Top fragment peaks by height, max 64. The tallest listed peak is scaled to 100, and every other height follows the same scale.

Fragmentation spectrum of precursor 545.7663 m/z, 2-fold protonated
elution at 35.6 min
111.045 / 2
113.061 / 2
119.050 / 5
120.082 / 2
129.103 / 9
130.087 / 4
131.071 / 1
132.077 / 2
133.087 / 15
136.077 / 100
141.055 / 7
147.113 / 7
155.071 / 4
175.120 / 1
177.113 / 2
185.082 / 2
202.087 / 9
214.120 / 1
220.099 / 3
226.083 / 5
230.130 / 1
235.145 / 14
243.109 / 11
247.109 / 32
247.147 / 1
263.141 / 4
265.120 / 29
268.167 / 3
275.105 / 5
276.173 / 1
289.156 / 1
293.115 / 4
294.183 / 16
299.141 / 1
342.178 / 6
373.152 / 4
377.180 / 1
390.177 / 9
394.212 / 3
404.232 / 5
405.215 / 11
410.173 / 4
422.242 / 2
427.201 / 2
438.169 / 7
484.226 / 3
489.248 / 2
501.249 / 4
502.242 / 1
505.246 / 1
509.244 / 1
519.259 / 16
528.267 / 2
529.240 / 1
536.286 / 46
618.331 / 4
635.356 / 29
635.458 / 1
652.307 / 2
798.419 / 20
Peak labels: y1 (147.113); y2 (294.183); y3 (422.242); y4 (536.286); y5 (635.356); y6 (798.419); b2 (293.115); y1-18 (129.103); y1-17 (130.087); y2-18 (276.173); y3-18 (404.232); y3-17 (405.215); y4-17 (519.259); y5-17 (618.331); b2-18 (275.105); b3-18 (438.169); a2 (265.120); int(VN) (214.120); int(YV-28) (235.145); int(NQ) (243.109); int(YV) (263.141); int(VNQ) (342.178); int(NQF) (390.177); int(VNQF) (489.248); int(YVNQ) (505.246); Imm-F (120.082); Imm-Y (136.077)
Peptide call: Q[Deamidated]YYVNQFK (0.99)
Formula: C52H71N11O15
Species: Homo sapiens
Observed mass: 1089.518 Da
Stretches of unproven order: Q1-Y2

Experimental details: The biological material was derived from Homo sapiens. Enzyme used for proteolysis: trypsin. Fragmentation used: HCD.